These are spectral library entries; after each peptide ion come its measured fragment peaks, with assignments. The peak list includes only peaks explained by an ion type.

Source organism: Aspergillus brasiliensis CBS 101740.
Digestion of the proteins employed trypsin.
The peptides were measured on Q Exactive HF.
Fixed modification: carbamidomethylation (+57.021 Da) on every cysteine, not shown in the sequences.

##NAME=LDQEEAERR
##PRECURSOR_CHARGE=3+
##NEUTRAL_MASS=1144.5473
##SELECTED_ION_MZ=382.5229
mass|Relative|ion
86.097|997|imm L/I
101.071|57|imm Q
102.055|57|imm E
112.087|109|imm R-NH3
166.113|79|y2++
175.120|257|y1
201.123|122|a2
244.092|107|internal DQ
266.154|86|y4++
314.192|62|y2-NH3
330.673|133|y5++
331.219|112|y2
395.195|57|y6++
443.233|60|y3-NH3
450.218|174|y7-H2O++
450.713|375|y7-NH3++
459.225|603|y7++
507.733|61|y8-H2O++
508.228|126|y8-NH3++
514.277|73|y4-NH3
516.739|999|y8++
643.313|58|y5-NH3
Confidence in the match: 99%

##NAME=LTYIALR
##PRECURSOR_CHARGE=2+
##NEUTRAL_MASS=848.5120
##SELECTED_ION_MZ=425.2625
mass|Relative|ion
86.097|999|imm L/I
136.076|492|imm Y
175.119|300|y1
187.144|140|a2
215.137|136|b2
359.239|181|y3
472.322|162|y4
635.387|302|y5
Confidence in the match: 98%

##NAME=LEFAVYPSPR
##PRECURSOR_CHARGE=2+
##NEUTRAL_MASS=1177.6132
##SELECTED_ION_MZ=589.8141
mass|Relative|ion
84.044|156|imm E-H2O
86.097|999|imm L/I
120.081|388|imm F
136.075|440|imm Y
175.119|228|y1
215.139|378|a2
219.112|140|internal FA
243.133|433|b2
456.252|276|y4
619.319|227|y5
718.375|205|y6
789.414|198|y7
936.489|307|y8
Confidence in the match: 99%

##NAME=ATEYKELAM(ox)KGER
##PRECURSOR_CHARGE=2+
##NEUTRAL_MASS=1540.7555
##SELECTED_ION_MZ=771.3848
mass|Relative|ion
155.082|117|b2-H2O
175.119|226|y1
284.124|453|b3-H2O
302.133|193|b3
361.181|146|y3
465.194|106|b4
489.273|109|y4
539.285|101|y9++
572.313|142|y5-CH4SO
620.820|185|y10++
621.319|282|y10++ M+1
643.350|168|y6-CH4SO
685.348|209|y11++
707.348|189|y6
739.382|999|precursor-CH4SO++
756.434|187|y7-CH4SO
762.376|161|precursor-H2O++
820.430|254|y7
885.480|365|y8-CH4SO
949.473|447|y8
1013.573|269|y9-CH4SO
1077.569|152|y9
1176.631|141|y10-CH4SO
Confidence in the match: 99%